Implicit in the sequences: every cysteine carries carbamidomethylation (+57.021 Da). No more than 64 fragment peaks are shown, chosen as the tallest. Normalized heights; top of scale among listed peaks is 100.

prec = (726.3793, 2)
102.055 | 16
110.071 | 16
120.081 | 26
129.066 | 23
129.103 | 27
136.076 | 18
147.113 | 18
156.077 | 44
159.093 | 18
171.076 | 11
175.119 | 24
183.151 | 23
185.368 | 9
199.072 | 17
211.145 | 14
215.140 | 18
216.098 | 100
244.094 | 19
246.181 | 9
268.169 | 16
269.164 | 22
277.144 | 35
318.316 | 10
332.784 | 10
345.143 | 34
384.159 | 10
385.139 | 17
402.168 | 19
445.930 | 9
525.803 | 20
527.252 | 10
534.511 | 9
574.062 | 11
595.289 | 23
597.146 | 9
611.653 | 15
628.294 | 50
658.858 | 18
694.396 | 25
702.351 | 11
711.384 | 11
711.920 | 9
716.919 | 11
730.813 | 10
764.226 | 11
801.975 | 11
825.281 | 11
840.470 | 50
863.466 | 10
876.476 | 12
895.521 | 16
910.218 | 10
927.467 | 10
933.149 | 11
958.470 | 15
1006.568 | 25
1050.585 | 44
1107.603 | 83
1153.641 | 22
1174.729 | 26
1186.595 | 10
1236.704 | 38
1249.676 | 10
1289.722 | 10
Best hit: TNEGPLIVTEELH [strong]
PTMs: none | Formula: C63H102N16O23 | Theoretical neutral mass: 1450.7304 Da | Observed mass: 1450.744 Da | Residues the ladder does not order: T1-N2, P5-V8
Ion assignments: b2 = 216.098; y10 = 1107.603; y5 = 628.294; y1 = 156.077; y9 = 1050.585; b3 = 345.143; y2 = 269.164; y9++ = 525.803; b4 = 402.168; b2-NH3 = 199.072; b4-NH3 = 385.139; internal GPL = 268.169; immonium E = 102.055; immonium H = 110.071; b4-H2O = 384.159; y4 = 527.252

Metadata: Sample species: Homo sapiens. MS/MS fragmentation: HCD.